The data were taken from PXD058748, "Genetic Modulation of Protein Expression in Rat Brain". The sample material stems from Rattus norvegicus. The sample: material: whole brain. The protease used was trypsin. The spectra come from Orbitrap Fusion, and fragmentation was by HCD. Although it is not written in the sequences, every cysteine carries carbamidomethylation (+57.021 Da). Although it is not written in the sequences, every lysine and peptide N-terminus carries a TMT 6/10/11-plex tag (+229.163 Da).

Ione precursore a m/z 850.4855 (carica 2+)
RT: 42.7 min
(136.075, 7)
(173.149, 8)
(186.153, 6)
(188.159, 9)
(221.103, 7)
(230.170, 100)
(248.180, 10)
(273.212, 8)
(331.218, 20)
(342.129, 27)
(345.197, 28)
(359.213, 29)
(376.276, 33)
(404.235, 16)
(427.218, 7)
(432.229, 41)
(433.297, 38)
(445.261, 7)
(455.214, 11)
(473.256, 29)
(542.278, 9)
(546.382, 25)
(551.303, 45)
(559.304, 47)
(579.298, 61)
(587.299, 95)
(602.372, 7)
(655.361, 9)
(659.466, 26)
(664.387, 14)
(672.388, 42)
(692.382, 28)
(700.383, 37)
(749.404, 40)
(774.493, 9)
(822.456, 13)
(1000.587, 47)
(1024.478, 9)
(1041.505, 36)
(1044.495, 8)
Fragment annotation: whole tag = 230.170, b3 = 587.299, a3 = 559.304, y7 = 1000.587, a4 = 672.388, y2 = 433.297, b4 = 700.383, b7 = 1041.505, y1 = 376.276, b1 = 359.213, b2 = 473.256, internal-PED = 342.129, y4 = 659.466, y3 = 546.382, a1 = 331.218, internal-LPED = 455.214, y5 = 774.493, b7-17 = 1024.478, a2 = 445.261
Potential peptides: {"ENNLPEDILGK": "confident"}
Calculated mass: 1698.9558 Da; Matched intensity: 64%; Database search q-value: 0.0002; Protein match: Disks large-associated protein 1 (Dlgap1, P97836); Protein positions: 835-845; Order taken from the database: P5-E6